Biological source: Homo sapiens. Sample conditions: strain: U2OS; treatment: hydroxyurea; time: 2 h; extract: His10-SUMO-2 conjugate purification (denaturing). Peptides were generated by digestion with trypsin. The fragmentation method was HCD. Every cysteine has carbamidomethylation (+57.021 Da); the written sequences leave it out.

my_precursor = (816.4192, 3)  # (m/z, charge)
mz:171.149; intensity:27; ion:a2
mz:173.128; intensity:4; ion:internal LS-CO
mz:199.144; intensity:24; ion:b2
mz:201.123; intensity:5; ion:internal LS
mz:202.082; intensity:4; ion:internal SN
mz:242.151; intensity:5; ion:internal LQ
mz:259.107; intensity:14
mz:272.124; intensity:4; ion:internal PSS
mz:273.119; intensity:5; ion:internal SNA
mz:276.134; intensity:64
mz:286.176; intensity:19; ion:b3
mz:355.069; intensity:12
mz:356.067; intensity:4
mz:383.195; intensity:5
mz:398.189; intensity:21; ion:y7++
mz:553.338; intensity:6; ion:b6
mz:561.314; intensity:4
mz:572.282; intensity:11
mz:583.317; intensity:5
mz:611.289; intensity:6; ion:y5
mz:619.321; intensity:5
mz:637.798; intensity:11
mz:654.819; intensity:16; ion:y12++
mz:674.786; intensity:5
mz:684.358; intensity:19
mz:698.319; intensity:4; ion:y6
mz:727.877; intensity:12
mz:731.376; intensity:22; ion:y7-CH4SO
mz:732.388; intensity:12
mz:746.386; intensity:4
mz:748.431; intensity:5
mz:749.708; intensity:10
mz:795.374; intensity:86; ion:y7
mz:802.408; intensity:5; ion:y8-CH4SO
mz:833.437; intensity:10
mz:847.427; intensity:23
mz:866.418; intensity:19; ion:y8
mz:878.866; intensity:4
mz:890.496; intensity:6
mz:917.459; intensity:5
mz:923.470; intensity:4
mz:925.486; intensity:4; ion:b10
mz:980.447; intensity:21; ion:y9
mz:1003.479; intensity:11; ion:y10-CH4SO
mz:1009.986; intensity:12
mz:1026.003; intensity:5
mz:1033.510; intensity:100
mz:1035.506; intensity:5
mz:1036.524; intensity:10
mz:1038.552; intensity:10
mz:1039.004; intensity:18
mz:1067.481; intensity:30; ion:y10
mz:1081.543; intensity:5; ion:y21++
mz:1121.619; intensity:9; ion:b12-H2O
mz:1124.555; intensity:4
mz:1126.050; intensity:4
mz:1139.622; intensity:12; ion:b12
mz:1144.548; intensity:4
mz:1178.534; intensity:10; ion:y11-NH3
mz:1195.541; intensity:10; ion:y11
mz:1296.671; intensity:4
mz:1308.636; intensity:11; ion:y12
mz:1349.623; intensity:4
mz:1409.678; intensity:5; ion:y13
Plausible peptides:
#1 VVSPGIDLSGLTLQSNAPSSMM(+15.99)VK, probability 50%
#2 VVSPGIDLSGLTLQSNAPSSM(+15.99)MVK, probability 45%
Positional isomers that this scan does not fully resolve.
Protein's organism: Homo sapiens; Observed mass: 2446.236 Da